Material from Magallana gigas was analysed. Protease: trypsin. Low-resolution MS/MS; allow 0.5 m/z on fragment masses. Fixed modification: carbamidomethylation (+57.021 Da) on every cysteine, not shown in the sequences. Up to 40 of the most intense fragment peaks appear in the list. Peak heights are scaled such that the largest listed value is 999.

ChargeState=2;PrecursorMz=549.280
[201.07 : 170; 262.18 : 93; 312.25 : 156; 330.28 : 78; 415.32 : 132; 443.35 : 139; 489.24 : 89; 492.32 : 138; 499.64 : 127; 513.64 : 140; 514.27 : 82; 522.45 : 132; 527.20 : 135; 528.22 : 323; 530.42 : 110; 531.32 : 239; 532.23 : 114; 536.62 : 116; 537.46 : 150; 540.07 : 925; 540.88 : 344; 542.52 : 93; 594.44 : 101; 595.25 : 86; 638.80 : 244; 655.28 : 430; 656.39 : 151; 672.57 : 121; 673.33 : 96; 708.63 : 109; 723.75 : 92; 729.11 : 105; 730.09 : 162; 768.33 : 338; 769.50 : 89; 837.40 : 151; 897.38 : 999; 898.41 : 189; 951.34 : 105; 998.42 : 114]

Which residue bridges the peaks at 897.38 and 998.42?
Gap 101.04: threonine (T), residue mass 101.05.

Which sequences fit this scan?
VTELYDMVK
Chance of being right: 99%

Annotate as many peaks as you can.
y4 (492.32), y5 (655.28), y6 (768.33), y7 (897.38), y8 (998.42), y8++ (499.64), b2 (201.07), b3 (330.28), b4 (443.35), b8 (951.34), precursor-H2O++ (540.07), y5 M+1 (656.39), y6 M+1 (769.50), y7 M+1 (898.41)

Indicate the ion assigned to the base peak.
Ion: y7. m/z: 897.38. Corresponds to the last 7 residues (ELYDMVK), charge 1+.